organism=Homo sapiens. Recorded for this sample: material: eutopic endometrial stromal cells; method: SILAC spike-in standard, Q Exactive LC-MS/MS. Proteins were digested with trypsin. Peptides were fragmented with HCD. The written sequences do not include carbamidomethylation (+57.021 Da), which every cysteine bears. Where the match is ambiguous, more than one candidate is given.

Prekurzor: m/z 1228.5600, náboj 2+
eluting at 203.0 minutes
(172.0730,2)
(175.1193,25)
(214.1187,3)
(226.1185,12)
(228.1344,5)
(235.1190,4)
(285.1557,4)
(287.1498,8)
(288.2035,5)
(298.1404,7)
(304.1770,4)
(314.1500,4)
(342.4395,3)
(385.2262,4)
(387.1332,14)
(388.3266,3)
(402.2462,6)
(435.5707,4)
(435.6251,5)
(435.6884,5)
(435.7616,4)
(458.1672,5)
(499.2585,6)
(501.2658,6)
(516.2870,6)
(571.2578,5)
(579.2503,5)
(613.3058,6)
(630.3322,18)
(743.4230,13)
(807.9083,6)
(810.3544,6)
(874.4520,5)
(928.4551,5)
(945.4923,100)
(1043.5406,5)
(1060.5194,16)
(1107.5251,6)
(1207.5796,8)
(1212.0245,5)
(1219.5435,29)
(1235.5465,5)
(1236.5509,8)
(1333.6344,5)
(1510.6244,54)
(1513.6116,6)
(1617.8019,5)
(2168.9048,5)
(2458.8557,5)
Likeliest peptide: FRECNMGNLICDAMINNNLR isolated at M+1
Estimated confidence: probable, 90%
Calculated mass: 2454.1025 Da
Taxon: Homo sapiens
Residues whose order the peaks leave open: F1-R2, E3-L9, I10-C11
Peak assignments: {"internal GN": 172.0730, "y1": 175.1193, "internal NL": 228.1344, "internal GNL": 285.1557, "b2-NH3": 287.1498, "y2": 288.2035, "b2": 304.1770, "y3": 402.2462, "y4-NH3": 499.2585, "y4": 516.2870, "y5-NH3": 613.3058, "y5": 630.3322, "y6": 743.4230, "y7": 874.4520, "y8": 945.4923, "y9": 1060.5194, "prec-NH3++": 1219.5435, "y11": 1333.6344, "b12": 1510.6244}